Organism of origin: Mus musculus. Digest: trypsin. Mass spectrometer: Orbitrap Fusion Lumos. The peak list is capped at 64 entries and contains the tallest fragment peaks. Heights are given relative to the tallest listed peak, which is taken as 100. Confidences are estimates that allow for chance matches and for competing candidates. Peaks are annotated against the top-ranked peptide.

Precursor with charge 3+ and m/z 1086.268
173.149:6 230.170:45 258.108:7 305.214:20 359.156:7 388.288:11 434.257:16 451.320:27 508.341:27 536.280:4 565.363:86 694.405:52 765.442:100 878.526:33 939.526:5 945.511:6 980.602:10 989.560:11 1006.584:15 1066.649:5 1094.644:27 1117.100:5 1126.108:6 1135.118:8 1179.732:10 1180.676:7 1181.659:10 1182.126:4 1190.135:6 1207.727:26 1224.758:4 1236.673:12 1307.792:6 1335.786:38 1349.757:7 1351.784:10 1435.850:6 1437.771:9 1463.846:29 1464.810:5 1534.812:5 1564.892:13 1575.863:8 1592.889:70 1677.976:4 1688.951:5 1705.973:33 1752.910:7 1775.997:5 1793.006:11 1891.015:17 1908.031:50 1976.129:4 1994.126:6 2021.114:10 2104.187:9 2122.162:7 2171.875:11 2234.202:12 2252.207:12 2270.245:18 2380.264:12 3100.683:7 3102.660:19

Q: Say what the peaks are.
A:
451.320 → y1 +K(+304.21)
508.341 → y2 +G
565.363 → y3 +G
694.405 → y4 +E
765.442 → y5 +A
878.526 → y6 +I
1006.584 → y7 +Q
1236.673 → y9 +TE
1349.757 → y10 +L
434.257 → b1 +(+304.21)-E
980.602 → b3 +NK(+304.21)
1094.644 → b4 +N
1207.727 → b5 +L
1335.786 → b6 +Q
1463.846 → b7 +Q
1592.889 → b8 +E
1705.973 → b9 +I
1793.006 → b10 +S
1908.031 → b11 +D
2021.114 → b12 +L
2122.162 → b13 +T
1126.108 → b14(2+) +E
1190.135 → b15(2+) +Q
989.560 → y7-NH3
1575.863 → b8-NH3
1688.951 → b9-NH3
1891.015 → b11-NH3
945.511 → b11-H2O(2+)
1117.100 → b14-H2O(2+)
1066.649 → a4
1179.732 → a5
1307.792 → a6
1435.850 → a7
1564.892 → a8
1677.976 → a9
258.108 → int QE
359.156 → int TEQ
305.214 → whole tag

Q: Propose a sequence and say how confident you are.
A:
- (+304.21)-ENK(+304.21)NLQQEISDLTEQIAEGGK(+304.21) - 99%

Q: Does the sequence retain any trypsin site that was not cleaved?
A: The enzyme failed to cut after K3, giving a count of 1.

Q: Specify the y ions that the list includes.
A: y1, y2, y3, y4, y5, y6, y7, y9 and y10.

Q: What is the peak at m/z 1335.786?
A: The signal at m/z 1335.786 is annotated b6: the first 6 residues (ENKNLQ), charge 1+.

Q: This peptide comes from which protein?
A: Myosin-2 (Myh2, G3UW82), residues 1508 to 1528 (other genes whose proteins hold it: 3).